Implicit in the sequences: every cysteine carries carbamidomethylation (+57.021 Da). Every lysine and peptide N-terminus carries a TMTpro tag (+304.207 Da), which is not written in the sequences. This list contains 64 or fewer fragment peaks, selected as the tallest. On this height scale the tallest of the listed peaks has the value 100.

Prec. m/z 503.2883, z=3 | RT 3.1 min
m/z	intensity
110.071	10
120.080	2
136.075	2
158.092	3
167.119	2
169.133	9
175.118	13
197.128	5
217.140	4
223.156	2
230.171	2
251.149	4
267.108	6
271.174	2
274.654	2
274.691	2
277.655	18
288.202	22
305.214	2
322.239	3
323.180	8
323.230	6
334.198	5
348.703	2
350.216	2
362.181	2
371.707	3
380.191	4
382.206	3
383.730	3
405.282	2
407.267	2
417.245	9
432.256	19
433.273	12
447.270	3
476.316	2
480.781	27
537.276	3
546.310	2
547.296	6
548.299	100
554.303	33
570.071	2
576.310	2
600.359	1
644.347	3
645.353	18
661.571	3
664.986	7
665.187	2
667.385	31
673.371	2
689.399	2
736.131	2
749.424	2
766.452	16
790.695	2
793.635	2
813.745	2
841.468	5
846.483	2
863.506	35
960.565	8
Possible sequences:
1) QDPPVIHELR | very strong
Mods: only the fixed ones; Chemical formula: C61[13C]7H111N17[15N]2O19; Matched intensity: 85%; Source protein: DnaJ homolog subfamily B member 4 (DNAJB4, Q9UDY4)
Marked peaks:
- y1+ +R, 175.118
- y2+ +L, 288.202
- y3+ +E, 417.245
- y4+ +H, 554.303
- y4++, 277.655
- y5+ +I, 667.385
- y5++, 334.198
- y6+ +V, 766.452
- y6++, 383.730
- y7+ +P, 863.506
- y7++, 432.256
- y8+ +P, 960.565
- y8++, 480.781
- b1+ +Q, 433.273
- b2+ +D, 548.299
- b3+ +P, 645.353
- b5+ +PV, 841.468
- b7++ +IH, 546.310
- y1-NH3+, 158.092
- y2-NH3+, 271.174
- y4-NH3+, 537.276
- y6-NH3+, 749.424
- y7-NH3+, 846.483
- a1+, 405.282
- internal PV-CO, 169.133
- internal PV, 197.128
- internal IH-CO, 223.156
- internal IH, 251.149
- internal HE, 267.108
- internal VIH, 350.216
- internal IHE-H2O, 362.181
- internal IHE, 380.191
- internal PPVI, 407.267
- internal PVIH, 447.270
- internal PVIHE, 576.310
- internal PVIHEL, 689.399
- imm(H), 110.071
- cleaved tag, 305.214

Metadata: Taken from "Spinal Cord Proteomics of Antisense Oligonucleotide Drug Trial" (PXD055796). Organism: Homo sapiens. Experimental condition: run type: fraction series; material: spinal cord tissue; extract: high-pH reversed-phase peptide fraction; fraction: 57. The sample was digested using trypsin. Fragmentation by HCD; spectra measured on Orbitrap Astral.